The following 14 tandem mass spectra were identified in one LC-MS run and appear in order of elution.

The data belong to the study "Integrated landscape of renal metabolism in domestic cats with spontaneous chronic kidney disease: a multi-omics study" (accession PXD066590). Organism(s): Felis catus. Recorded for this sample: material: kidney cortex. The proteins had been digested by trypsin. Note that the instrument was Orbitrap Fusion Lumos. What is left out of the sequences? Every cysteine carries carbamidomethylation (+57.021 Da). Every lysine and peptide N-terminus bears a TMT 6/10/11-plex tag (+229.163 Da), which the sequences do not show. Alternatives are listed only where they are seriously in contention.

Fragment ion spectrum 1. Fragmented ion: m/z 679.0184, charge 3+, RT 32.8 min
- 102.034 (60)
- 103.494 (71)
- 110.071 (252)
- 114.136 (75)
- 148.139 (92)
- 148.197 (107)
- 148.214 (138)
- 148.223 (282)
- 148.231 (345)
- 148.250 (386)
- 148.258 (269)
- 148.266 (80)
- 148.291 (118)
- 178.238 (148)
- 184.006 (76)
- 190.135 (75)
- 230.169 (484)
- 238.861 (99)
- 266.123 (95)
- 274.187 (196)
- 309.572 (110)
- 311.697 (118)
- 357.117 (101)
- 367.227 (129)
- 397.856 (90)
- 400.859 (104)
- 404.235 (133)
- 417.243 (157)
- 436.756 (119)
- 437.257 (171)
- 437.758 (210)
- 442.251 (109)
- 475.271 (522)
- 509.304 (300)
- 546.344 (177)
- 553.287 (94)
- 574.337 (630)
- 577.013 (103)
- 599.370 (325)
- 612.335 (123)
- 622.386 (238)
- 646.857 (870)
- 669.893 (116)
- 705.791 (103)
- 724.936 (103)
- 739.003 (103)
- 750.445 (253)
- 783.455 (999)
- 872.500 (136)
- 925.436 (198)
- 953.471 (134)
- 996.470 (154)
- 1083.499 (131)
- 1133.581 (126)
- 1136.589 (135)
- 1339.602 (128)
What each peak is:
274.19 → y2
925.44 → y9
996.47 → y10
1083.50 → y11
367.23 → b1
509.30 → b3
622.39 → b4
311.70 → b4++
750.45 → b5
417.24 → b6-H2O++
110.07 → imm. H
230.17 → cleaved tag
Top hit: HAALQTTSAGSGSFTDVR, very likely
Backbone bonds with an ion: 8 of 17
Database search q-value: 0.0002
Source protein: Fibronectin (FN1, A0ABI7ZUC0)

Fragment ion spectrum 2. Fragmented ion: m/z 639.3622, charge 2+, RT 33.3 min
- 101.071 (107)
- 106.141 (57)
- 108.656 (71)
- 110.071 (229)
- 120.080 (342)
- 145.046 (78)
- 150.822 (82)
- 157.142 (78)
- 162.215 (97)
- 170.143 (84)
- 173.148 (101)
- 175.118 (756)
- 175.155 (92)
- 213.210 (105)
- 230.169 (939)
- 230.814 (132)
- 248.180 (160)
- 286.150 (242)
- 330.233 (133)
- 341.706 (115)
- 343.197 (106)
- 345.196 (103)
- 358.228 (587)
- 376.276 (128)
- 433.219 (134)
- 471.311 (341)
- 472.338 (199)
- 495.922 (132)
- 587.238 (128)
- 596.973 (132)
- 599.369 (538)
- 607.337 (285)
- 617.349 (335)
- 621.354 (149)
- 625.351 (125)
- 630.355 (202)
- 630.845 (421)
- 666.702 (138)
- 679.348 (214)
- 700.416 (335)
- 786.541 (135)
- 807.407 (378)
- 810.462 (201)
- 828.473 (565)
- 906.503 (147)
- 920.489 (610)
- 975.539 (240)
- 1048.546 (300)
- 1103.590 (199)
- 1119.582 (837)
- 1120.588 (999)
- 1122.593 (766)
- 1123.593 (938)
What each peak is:
175.12 → y1
679.35 → y5
807.41 → y6
920.49 → y7
358.23 → b1
471.31 → b2
599.37 → b3
700.42 → b4
828.47 → b5
975.54 → b6
1103.59 → b7
286.15 → y2-NH3
433.22 → y3-NH3
810.46 → b5-H2O
330.23 → a1
630.36 → precursor-H2O++
630.85 → precursor-NH3++
343.20 → int(LQT)
101.07 → imm. Q
120.08 → imm. F
230.17 → cleaved tag
Top hit: QLQTQFQR, near certain
Backbone bonds with an ion: 7 of 7
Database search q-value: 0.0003
Source protein: UDP-glucose glycoprotein glucosyltransferase 1 (UGGT1, A0ABI7YAP5)

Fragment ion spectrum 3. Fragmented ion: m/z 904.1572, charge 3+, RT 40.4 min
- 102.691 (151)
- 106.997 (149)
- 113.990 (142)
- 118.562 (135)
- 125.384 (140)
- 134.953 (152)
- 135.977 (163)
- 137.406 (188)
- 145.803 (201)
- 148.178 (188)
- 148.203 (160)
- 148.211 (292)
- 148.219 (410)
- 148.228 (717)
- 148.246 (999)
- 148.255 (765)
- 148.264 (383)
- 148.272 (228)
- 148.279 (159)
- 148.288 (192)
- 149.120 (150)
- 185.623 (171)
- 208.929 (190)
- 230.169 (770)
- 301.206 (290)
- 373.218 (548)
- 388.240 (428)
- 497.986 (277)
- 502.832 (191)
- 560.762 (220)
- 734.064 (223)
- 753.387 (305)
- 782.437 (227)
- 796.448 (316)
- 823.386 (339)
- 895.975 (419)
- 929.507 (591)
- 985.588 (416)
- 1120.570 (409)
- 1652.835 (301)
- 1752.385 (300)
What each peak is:
373.22 → y3
753.39 → y7
1120.57 → y12
929.51 → y17++
301.21 → b1
388.24 → b2
230.17 → cleaved tag
Top hit: ASPAPEAPGPEKPAAGAPAPDTPR, very likely
Backbone bonds with an ion: 6 of 23
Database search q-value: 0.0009
Source protein: EGF-like domain-containing protein (SCARF2, A0ABI8A530)

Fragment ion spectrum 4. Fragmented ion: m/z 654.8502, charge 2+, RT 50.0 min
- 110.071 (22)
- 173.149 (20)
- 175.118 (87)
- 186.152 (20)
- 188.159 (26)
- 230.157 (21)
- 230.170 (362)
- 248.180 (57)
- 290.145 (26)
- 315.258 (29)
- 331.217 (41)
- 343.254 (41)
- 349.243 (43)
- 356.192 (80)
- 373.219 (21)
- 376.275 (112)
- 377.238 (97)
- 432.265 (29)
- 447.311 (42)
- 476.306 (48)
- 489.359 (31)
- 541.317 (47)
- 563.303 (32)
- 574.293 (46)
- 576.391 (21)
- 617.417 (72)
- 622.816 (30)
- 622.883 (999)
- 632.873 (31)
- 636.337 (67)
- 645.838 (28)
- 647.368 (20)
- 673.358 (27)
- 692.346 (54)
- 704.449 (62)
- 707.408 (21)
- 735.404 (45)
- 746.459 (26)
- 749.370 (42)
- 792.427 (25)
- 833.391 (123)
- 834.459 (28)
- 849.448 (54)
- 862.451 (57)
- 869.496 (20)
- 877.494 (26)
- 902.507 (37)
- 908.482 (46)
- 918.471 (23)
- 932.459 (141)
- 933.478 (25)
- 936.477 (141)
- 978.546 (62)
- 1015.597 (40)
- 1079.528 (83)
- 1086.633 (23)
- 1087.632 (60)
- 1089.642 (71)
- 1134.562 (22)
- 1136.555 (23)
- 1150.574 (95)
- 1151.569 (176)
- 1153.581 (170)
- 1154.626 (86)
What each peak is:
175.12 → y1
373.22 → y3
574.29 → y6
673.36 → y7
833.39 → y8
932.46 → y9
377.24 → b1
476.31 → b2
636.34 → b3
735.40 → b4
792.43 → b5
849.45 → b6
936.48 → b7
356.19 → y3-NH3
918.47 → b7-H2O
349.24 → a1
707.41 → a4
908.48 → a7
645.84 → precursor-H2O++
230.17 → cleaved tag
Top hit: FVCVGGSPTR, near certain
Backbone bonds with an ion: 8 of 9
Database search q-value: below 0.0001
Source protein: Uridine phosphorylase 1 (UPP1, A0ABI7XSI2)

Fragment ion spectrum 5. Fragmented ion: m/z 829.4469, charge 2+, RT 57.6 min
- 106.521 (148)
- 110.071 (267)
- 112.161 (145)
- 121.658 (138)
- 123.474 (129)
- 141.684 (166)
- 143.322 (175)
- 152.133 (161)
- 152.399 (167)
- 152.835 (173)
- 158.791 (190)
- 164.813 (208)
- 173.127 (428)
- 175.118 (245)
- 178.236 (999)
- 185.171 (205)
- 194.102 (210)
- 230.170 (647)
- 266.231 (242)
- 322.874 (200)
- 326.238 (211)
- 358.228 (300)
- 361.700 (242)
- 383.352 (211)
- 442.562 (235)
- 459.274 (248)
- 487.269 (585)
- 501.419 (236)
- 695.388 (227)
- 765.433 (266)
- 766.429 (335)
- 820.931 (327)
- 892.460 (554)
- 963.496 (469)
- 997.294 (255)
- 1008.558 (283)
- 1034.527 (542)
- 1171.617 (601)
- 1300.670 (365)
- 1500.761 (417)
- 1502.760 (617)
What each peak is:
175.12 → y1
695.39 → y7
766.43 → y8
1008.56 → y10
1300.67 → y12
358.23 → b1
487.27 → b2
892.46 → b5
963.50 → b6
1034.53 → b7
459.27 → a2
820.93 → precursor-NH3++
110.07 → imm. H
230.17 → cleaved tag
Top hit: QEYLEAAHAAGIR, near certain
Backbone bonds with an ion: 7 of 12
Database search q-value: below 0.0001
Source protein: Uridine phosphorylase 1 (UPP1, A0ABI7XSI2)

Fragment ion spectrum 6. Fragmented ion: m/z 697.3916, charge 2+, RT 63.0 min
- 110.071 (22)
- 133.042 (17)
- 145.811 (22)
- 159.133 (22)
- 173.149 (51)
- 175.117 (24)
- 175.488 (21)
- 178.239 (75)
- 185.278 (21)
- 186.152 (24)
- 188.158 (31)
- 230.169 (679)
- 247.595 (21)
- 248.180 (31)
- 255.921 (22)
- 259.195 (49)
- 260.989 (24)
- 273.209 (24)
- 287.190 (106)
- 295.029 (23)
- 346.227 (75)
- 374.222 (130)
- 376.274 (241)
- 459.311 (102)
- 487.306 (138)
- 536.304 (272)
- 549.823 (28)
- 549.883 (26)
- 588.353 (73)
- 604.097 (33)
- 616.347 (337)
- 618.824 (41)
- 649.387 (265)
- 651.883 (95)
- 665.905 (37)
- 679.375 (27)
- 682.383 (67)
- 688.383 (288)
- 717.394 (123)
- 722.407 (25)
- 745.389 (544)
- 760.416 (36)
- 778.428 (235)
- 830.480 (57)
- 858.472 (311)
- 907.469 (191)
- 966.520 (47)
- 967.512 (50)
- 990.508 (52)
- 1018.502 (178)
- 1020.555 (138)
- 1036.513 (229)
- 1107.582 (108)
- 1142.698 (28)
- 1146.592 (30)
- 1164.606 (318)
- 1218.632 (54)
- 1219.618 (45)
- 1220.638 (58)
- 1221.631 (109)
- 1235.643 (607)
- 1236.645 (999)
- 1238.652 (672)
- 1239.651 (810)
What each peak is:
376.27 → y1
536.30 → y2
649.39 → y3
778.43 → y4
907.47 → y5
1020.56 → y6
1107.58 → y7
287.19 → b1
374.22 → b2
487.31 → b3
616.35 → b4
745.39 → b5
858.47 → b6
1018.50 → b7
760.42 → y4-H2O
259.20 → a1
346.23 → a2
459.31 → a3
588.35 → a4
717.39 → a5
830.48 → a6
990.51 → a7
688.38 → precursor-H2O++
133.04 → imm. C(cam)
230.17 → cleaved tag
Top hit: GSLEELCK, near certain
Backbone bonds with an ion: 7 of 7
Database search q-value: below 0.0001
Source protein: Long-chain-fatty-acid--CoA ligase (ACSL5, A0ABI7W132)

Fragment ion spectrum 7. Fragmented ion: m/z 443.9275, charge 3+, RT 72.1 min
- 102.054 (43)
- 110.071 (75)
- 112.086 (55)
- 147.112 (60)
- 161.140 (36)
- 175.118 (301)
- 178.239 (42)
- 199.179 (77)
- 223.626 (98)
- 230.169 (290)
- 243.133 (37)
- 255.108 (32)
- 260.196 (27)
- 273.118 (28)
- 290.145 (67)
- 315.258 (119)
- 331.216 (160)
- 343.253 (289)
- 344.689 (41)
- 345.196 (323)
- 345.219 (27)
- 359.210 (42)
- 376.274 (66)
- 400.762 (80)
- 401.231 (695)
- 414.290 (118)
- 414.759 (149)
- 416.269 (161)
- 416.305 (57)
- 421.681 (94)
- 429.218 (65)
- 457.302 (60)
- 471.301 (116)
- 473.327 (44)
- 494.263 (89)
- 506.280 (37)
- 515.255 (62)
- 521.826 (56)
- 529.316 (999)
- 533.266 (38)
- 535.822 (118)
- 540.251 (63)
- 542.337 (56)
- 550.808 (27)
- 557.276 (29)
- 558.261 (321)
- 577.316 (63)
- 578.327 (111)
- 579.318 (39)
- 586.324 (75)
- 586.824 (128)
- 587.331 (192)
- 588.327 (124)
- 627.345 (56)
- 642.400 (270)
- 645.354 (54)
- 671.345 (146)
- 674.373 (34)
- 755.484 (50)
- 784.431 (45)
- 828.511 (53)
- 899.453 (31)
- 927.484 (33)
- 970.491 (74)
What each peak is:
175.12 → y1
290.15 → y2
223.63 → y3++
344.69 → y5++
401.23 → y6++
494.26 → y8++
343.25 → b1
414.29 → b2
529.32 → b3
642.40 → b4
755.48 → b5
578.33 → b8++
273.12 → y2-NH3
429.22 → y3-NH3
557.28 → y4-H2O
558.26 → y4-NH3
671.35 → y5-NH3
784.43 → y6-NH3
899.45 → y7-NH3
970.49 → y8-NH3
315.26 → a1
243.13 → int(IE)
102.05 → imm. E
112.09 → imm. R-NH3
230.17 → cleaved tag
Top hit: LADLIERDR, near certain
Backbone bonds with an ion: 8 of 8
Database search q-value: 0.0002

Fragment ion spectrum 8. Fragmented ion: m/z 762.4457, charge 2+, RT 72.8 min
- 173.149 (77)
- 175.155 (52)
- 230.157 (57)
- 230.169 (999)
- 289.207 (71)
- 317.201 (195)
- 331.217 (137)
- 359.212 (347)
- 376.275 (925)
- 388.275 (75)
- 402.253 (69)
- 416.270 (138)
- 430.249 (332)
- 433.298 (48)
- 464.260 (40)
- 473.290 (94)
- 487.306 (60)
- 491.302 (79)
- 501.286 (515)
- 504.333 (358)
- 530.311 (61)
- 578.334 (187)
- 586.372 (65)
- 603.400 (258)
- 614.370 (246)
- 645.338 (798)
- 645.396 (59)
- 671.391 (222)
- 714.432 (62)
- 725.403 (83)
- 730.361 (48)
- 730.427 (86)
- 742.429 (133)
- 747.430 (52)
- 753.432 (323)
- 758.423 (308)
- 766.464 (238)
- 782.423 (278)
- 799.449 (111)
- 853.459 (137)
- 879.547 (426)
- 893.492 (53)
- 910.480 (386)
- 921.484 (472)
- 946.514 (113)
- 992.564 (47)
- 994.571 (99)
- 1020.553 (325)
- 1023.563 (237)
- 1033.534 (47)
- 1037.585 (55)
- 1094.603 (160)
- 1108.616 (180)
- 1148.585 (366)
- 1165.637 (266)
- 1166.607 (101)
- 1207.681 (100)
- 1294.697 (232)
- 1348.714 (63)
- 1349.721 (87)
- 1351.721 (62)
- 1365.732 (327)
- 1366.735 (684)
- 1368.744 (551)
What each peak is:
376.28 → y1
504.33 → y2
603.40 → y3
766.46 → y4
879.55 → y5
994.57 → y6
1108.62 → y7
1207.68 → y8
317.20 → b1
416.27 → b2
530.31 → b3
645.34 → b4
758.42 → b5
921.48 → b6
1020.55 → b7
487.31 → y2-NH3
586.37 → y3-NH3
289.21 → a1
388.28 → a2
730.43 → a5
893.49 → a6
992.56 → a7
753.43 → precursor-H2O++
230.17 → cleaved tag
Top hit: SVNDLYVQK, near certain
Backbone bonds with an ion: 8 of 8
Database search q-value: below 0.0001
Source protein: Serpin domain-containing protein (SERPIND1, A0ABI8AET7)
Further peaks fit a co-eluting peptide: EAALGAGFSDK (2+, m/z 762.43): b2 430.25, y2 491.30, b3 501.29, y3 578.33, b4 614.37, b5 671.39, y4 725.40, b6 742.43, y5 782.42, b7 799.45, y6 853.46, y7 910.48, b8 946.51, y8 1023.56, y9 1094.60, y10 1165.64

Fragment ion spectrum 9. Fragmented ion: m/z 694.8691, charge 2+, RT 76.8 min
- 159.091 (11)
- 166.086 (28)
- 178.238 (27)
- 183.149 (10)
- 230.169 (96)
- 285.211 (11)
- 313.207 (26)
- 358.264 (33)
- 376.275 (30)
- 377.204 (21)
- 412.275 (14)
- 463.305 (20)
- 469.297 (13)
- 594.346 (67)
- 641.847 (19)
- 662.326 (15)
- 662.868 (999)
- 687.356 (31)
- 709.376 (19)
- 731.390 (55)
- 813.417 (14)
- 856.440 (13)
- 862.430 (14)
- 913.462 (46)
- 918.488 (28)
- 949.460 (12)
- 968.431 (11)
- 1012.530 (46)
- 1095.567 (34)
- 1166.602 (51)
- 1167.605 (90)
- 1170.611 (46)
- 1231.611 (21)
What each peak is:
376.28 → y1
463.31 → y2
594.35 → y3
709.38 → y4
856.44 → y5
913.46 → y6
1012.53 → y7
377.20 → b1
358.26 → y1-H2O
412.28 → b2-CH4SO
469.30 → b3-CH4SO
731.39 → b5-CH4SO
862.43 → b6-CH4SO
949.46 → b7-CH4SO
662.87 → precursor-CH4SO++
230.17 → cleaved tag
Top hit: M[Oxidation]VGFDMSK, very likely
Backbone bonds with an ion: 7 of 7
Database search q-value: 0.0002
Source protein: Sterol carrier protein 2 (SCP2, A0ABI7ZBT2)

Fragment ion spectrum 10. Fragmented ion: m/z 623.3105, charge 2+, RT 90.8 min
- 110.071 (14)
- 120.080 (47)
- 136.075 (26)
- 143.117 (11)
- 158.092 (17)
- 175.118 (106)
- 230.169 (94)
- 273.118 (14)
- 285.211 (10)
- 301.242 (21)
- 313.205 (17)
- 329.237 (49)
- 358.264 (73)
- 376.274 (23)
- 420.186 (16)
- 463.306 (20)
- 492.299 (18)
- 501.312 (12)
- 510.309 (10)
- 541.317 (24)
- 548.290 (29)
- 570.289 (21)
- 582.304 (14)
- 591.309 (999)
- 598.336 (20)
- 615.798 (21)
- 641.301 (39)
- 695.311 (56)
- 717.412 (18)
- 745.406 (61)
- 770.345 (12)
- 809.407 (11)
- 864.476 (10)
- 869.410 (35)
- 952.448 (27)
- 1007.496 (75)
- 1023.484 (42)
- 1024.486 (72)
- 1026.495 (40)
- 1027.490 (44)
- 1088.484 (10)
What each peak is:
175.12 → y1
641.30 → y5
770.35 → y6
869.41 → y7
809.41 → b5
158.09 → y1-NH3
273.12 → y2-NH3
420.19 → y3-NH3
541.32 → b3-CH4SO
598.34 → b4-CH4SO
745.41 → b5-CH4SO
1007.50 → b7-CH4SO
591.31 → precursor-CH4SO++
120.08 → imm. F
230.17 → cleaved tag
Top hit: M[Oxidation]VEGFFDR, very likely
Backbone bonds with an ion: 5 of 7
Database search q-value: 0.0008
Source protein: Glutamate dehydrogenase 1, mitochondrial (GLUD1, A0ABI7WMV6)

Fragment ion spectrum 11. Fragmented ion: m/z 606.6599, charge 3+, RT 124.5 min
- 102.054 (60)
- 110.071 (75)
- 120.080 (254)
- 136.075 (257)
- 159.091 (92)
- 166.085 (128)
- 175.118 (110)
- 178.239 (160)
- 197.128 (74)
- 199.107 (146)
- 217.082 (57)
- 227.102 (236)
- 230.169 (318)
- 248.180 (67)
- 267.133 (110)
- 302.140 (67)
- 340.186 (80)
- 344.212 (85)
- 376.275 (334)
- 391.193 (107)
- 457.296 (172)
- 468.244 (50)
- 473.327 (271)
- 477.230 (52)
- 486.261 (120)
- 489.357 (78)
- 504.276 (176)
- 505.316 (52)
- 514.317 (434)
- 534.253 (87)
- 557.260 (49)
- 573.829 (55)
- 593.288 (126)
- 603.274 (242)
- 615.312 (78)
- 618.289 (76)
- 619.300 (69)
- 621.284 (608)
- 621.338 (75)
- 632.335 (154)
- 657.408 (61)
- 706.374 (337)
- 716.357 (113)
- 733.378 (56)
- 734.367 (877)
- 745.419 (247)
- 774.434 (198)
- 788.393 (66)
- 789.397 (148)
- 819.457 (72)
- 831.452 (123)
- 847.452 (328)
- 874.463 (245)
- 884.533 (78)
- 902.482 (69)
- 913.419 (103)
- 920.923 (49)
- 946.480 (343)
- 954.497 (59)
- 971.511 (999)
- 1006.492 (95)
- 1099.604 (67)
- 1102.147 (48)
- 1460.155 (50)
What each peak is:
175.12 → y1
391.19 → y3
504.28 → y4
632.34 → y5
745.42 → y6
874.46 → y7
971.51 → y8
486.26 → y8++
477.23 → b2
534.25 → b3
621.28 → b4
734.37 → b5
847.45 → b6
615.31 → y5-NH3
603.27 → b4-H2O
716.36 → b5-H2O
593.29 → a4
706.37 → a5
819.46 → a6
199.11 → int(PE-CO)
217.08 → int(SE)
227.10 → int(PE)
340.19 → int(LPE)
468.24 → int(PELQ)
102.05 → imm. E
230.17 → cleaved tag
Top hit: SCGSLLPELQLSER, near certain
Backbone bonds with an ion: 11 of 13
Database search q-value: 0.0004
Source protein: PROP1-like PPR domain-containing protein (LRPPRC, A0ABI7XU63)

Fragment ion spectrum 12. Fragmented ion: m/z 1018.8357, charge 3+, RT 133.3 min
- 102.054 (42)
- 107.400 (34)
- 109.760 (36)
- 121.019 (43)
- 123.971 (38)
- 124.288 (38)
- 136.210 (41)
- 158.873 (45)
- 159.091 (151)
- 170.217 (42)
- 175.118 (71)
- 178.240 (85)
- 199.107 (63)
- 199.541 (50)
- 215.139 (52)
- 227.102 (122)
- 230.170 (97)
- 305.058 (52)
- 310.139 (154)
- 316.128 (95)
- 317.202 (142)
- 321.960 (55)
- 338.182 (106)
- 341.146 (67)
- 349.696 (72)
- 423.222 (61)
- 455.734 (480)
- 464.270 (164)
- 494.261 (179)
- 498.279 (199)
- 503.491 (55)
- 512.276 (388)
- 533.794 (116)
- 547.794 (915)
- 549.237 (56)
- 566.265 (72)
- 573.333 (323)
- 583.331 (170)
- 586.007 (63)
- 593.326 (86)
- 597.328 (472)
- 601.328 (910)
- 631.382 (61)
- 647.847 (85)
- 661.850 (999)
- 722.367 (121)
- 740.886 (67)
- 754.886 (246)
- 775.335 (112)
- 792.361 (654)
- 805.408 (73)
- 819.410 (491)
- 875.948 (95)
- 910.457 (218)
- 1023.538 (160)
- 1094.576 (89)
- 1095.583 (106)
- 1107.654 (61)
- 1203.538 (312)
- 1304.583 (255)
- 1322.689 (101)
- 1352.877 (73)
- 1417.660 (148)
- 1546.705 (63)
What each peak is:
175.12 → y1
338.18 → y2
566.27 → y4
792.36 → y6
1203.54 → y10
1304.58 → y11
1417.66 → y12
1546.71 → y13
317.20 → b1
464.27 → b2
601.33 → b3
349.70 → b4++
910.46 → b6
455.73 → b6++
1023.54 → b7
512.28 → b7++
1094.58 → b8
547.79 → b8++
597.33 → b9++
1322.69 → b10
661.85 → b10++
754.89 → b11++
819.41 → b12++
875.95 → b13++
549.24 → y4-NH3
775.34 → y6-NH3
573.33 → a3
199.11 → int(PE-CO)
215.14 → int(IT)
227.10 → int(PE)
310.14 → int(PPD)
316.13 → int(EW)
341.15 → int(PEN)
423.22 → int(PPDI)
494.26 → int(PPDIA)
593.33 → int(PPDIAV)
102.05 → imm. E
159.09 → imm. W
230.17 → cleaved tag
1095.58 → b8 isotope
Top hit: SFHPPDIAVEWEITGQPEPENNYR, near certain
Backbone bonds with an ion: 17 of 23
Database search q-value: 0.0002

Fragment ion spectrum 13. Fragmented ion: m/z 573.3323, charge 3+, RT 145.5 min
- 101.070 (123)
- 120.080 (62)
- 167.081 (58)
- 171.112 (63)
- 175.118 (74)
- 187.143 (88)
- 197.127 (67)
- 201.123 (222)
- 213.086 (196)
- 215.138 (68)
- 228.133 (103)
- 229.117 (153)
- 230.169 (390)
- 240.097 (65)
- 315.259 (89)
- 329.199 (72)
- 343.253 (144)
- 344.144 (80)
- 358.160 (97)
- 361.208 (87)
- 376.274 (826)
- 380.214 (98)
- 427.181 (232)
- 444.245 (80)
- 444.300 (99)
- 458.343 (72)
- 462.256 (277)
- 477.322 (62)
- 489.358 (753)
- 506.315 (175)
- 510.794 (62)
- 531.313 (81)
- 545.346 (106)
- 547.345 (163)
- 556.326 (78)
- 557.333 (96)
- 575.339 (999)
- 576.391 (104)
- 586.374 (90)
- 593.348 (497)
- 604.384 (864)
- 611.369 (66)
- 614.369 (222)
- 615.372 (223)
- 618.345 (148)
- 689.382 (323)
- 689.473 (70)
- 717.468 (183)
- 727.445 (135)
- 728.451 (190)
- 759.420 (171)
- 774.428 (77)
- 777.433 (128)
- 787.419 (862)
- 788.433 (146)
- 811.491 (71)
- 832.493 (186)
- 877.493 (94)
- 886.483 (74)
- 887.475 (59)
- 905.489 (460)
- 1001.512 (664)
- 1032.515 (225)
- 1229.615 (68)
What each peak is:
376.27 → y1
489.36 → y2
604.38 → y3
717.47 → y4
832.49 → y5
361.21 → b1
462.26 → b2
575.34 → b3
787.42 → b5
886.48 → b6
1001.51 → b7
1229.62 → b9
586.37 → y3-H2O
444.25 → b2-H2O
557.33 → b3-H2O
547.35 → a3
759.42 → a5
187.14 → int(TL-CO)
197.13 → int(TL-H2O)
201.12 → int(DL-CO)
213.09 → int(PD)
215.14 → int(TL)
229.12 → int(DL)
344.14 → int(DLD)
427.18 → int(PDVD)
230.17 → cleaved tag
Top hit: MTLPDVDLDLK, near certain
Backbone bonds with an ion: 9 of 10
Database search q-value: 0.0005
Source protein: AHNAK nucleoprotein (AHNAK, A0ABI8ARF9)

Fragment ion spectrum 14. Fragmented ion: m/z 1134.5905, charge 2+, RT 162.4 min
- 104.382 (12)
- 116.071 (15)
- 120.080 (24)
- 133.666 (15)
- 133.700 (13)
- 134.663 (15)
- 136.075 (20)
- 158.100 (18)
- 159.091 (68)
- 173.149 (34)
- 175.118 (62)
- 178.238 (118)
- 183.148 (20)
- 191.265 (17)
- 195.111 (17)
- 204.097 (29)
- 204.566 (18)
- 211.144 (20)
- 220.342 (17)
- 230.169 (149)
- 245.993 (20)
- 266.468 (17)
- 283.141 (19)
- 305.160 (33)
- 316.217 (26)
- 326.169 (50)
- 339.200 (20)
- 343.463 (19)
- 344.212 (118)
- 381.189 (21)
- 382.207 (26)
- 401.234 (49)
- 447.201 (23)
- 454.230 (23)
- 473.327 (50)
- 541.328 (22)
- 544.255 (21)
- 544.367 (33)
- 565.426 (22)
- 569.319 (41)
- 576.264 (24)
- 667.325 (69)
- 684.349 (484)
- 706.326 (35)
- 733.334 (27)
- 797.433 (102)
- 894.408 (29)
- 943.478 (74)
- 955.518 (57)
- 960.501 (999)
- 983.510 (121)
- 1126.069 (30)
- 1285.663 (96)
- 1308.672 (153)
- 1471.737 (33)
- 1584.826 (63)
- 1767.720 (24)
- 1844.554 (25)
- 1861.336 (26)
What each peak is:
175.12 → y1
960.50 → y8
1285.66 → y11
1471.74 → y12
1584.83 → y13
344.21 → b1
401.23 → b2
569.32 → b4
684.35 → b5
797.43 → b6
983.51 → b7
1308.67 → b10
305.16 → y2-NH3
733.33 → y6-NH3
943.48 → y8-NH3
667.33 → b5-NH3
316.22 → a1
541.33 → a4
955.52 → a7
1126.07 → precursor-NH3++
183.15 → int(PL-CO)
211.14 → int(PL)
326.17 → int(PLD)
382.21 → int(PLNG)
120.08 → imm. F
159.09 → imm. W
230.17 → cleaved tag
Top hit: NGPADIWPLDPLNGAWFR, very likely
Backbone bonds with an ion: 8 of 17
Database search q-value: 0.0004
Source protein: N-acylethanolamine-hydrolyzing acid amidase (NAAA, A0ABI7X3X2)